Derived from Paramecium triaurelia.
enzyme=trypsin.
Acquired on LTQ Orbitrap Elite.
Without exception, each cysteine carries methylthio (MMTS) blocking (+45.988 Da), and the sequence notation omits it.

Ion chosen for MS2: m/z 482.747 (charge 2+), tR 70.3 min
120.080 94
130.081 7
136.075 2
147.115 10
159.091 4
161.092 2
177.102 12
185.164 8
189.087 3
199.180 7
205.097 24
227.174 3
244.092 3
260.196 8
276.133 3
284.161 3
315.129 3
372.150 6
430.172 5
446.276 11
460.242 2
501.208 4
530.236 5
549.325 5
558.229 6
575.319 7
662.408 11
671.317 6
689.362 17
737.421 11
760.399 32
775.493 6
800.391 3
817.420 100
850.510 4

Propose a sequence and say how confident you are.
FGANEWLK
Probability: 0.99

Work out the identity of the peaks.
immonium F	120.080
y1	147.115
immonium W	159.091
a2	177.102
b2	205.097
internal NE	244.092
y2	260.196
b3	276.133
internal ANE	315.129
internal GANE	372.150
internal NEW	430.172
y3	446.276
b5-18	501.208
y4	575.319
y5	689.362
y6	760.399
y7-17	800.391
y7	817.420